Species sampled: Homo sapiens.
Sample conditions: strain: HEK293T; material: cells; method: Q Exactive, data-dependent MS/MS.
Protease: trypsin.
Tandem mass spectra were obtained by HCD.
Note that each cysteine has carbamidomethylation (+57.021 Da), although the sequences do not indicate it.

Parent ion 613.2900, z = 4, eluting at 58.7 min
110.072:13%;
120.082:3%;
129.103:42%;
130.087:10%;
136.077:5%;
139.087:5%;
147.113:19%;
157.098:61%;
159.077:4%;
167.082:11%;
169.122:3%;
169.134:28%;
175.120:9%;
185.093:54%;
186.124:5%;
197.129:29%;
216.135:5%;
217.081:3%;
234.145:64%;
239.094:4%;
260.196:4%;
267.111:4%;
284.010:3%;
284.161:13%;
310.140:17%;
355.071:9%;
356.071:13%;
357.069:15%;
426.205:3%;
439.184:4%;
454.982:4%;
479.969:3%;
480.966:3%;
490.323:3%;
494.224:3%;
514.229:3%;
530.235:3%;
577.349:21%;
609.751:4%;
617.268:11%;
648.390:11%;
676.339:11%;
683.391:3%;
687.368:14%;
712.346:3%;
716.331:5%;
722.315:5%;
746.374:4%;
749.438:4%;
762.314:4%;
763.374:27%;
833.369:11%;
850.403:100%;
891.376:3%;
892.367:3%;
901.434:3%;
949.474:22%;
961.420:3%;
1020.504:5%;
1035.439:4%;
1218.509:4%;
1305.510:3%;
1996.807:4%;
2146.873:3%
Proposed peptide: VPSPPDEHQEAENAVSSGNRDSK
Certainty: strong
Modified residues: none
Elemental formula: C99H156N32O41
Monoisotopic mass: 2449.1106 Da
Cleavages seen: 10 of 22
Protein: Nucleolar and spindle-associated protein 1 (NUSAP1, Q9BXS6)
Neutral mass: 2449.131 Da
Matched peaks: 110.07 H immonium | 129.10 y1-H2O | 130.09 y1-NH3 | 147.11 y1 | 157.10 int PS-CO | 167.08 int PS-H2O | 169.13 a2 | 185.09 int PS | 197.13 b2 | 216.14 y2-H2O | 234.15 y2 | 267.11 int EH | 284.16 b3 | 310.14 int PPD | 439.18 int PPDE | 494.22 b9²⁺ | 676.34 y6 | 763.37 y7 | 833.37 y8-NH3 | 850.40 y8 | 949.47 y9 | 1020.50 y10